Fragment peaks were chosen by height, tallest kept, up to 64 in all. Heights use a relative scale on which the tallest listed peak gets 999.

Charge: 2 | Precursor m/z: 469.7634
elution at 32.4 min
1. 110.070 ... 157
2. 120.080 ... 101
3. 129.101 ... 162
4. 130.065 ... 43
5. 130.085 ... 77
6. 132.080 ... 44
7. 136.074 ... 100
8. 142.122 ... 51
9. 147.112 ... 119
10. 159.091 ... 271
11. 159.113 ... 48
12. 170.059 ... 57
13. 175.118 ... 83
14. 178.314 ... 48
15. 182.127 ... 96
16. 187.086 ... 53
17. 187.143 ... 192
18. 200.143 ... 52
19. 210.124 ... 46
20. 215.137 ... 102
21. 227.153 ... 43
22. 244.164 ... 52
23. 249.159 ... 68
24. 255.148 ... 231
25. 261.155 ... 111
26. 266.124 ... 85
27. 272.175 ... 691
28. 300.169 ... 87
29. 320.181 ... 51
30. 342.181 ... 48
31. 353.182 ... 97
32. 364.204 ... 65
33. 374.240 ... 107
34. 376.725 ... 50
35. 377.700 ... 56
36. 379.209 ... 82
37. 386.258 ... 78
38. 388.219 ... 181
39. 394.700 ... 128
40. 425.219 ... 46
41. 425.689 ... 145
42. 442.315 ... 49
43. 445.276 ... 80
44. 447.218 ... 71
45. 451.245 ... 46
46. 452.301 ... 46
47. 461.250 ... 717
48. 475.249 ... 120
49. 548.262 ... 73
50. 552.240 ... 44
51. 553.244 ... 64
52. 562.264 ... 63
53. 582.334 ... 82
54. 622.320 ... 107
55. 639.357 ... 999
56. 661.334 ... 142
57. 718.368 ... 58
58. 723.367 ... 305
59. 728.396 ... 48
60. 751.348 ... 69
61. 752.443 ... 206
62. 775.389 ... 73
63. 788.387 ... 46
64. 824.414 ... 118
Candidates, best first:
1. WIGHALGGK [almost certain]
PTMs: none
Calculated monoisotopic mass: 937.5134 Da
Precursor mass error: -1.2 ppm
Explained intensity: 51%
Bonds covered: 7 of 8
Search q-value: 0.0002
Order taken from the database: none
Interpreted peaks:
1. 110.070 ... 157 H immonium
2. 120.080 ... 101 none
3. 129.101 ... 162 y1-H2O
4. 130.065 ... 43 none
5. 130.085 ... 77 y1-NH3
6. 132.080 ... 44 none
7. 136.074 ... 100 none
8. 142.122 ... 51 none
9. 147.112 ... 119 y1
10. 159.091 ... 271 W immonium
11. 159.113 ... 48 none
12. 170.059 ... 57 none
13. 175.118 ... 83 none
14. 178.314 ... 48 none
15. 182.127 ... 96 none
16. 187.086 ... 53 none
17. 187.143 ... 192 none
18. 200.143 ... 52 none
19. 210.124 ... 46 none
20. 215.137 ... 102 none
21. 227.153 ... 43 none
22. 244.164 ... 52 none
23. 249.159 ... 68 none
24. 255.148 ... 231 none
25. 261.155 ... 111 y3
26. 266.124 ... 85 int. GHA
27. 272.175 ... 691 a2
28. 300.169 ... 87 b2
29. 320.181 ... 51 y7++
30. 342.181 ... 48 none
31. 353.182 ... 97 none
32. 364.204 ... 65 none
33. 374.240 ... 107 y4
34. 376.725 ... 50 y8++
35. 377.700 ... 56 none
36. 379.209 ... 82 int. IGHA
37. 386.258 ... 78 none
38. 388.219 ... 181 none
39. 394.700 ... 128 none
40. 425.219 ... 46 none
41. 425.689 ... 145 none
42. 442.315 ... 49 none
43. 445.276 ... 80 y5
44. 447.218 ... 71 none
45. 451.245 ... 46 none
46. 452.301 ... 46 none
47. 461.250 ... 717 p-NH3++
48. 475.249 ... 120 none
49. 548.262 ... 73 none
50. 552.240 ... 44 none
51. 553.244 ... 64 none
52. 562.264 ... 63 none
53. 582.334 ... 82 y6
54. 622.320 ... 107 none
55. 639.357 ... 999 y7
56. 661.334 ... 142 none
57. 718.368 ... 58 none
58. 723.367 ... 305 none
59. 728.396 ... 48 none
60. 751.348 ... 69 none
61. 752.443 ... 206 y8
62. 775.389 ... 73 none
63. 788.387 ... 46 none
64. 824.414 ... 118 none

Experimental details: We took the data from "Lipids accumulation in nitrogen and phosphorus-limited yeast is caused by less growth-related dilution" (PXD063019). Organisms in this study: Yarrowia lipolytica and Rhodotorula toruloides. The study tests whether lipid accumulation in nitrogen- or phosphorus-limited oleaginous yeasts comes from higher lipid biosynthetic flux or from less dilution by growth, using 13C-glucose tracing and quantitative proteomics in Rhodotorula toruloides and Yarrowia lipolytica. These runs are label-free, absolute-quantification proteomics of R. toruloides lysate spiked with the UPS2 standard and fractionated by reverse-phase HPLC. The sample: strain: IFO0880; material: cells; method: label-free data-dependent acquisition, Orbitrap Fusion Lumos. enzyme=trypsin. The peptide ions were fragmented by HCD.